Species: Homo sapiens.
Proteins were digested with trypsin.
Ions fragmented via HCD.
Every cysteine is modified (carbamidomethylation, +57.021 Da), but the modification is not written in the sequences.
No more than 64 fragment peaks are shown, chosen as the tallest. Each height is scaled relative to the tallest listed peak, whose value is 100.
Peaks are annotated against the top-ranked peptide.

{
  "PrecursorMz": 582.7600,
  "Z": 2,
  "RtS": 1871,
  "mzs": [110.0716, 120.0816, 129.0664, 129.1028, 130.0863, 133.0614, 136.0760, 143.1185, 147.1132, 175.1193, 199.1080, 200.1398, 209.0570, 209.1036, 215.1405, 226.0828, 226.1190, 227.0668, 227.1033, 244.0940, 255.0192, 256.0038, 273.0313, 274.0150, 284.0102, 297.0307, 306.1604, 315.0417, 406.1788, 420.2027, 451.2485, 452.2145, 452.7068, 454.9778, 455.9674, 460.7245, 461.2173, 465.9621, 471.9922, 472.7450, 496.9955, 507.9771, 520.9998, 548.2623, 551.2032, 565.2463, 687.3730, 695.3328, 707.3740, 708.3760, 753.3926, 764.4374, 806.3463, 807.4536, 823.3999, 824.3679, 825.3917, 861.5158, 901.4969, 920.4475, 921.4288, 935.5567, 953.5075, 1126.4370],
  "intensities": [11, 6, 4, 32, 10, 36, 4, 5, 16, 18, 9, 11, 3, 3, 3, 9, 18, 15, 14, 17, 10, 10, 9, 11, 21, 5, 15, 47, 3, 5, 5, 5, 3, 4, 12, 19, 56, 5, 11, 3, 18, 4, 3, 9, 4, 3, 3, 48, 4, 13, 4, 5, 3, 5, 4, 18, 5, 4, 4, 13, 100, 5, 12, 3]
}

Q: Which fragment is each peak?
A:
ion	m/z
y1	175.12
y2	306.16
y3	420.20
y4	548.26
y5	695.33
y6	824.37
y7	921.43
y7 2+	461.22
b2	244.09
y7-NH3 2+	452.71
b2-H2O	226.08
b2-NH3	227.07
imm(F)	120.08

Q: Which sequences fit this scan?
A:
- DQPQ[Deamidated]FQNMR (prob. 99%)

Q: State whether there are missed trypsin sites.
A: The peptide contains none.

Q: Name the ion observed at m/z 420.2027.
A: m/z 420.2027 is labelled y3, which refers to the last 3 residues (NMR), charge 1+.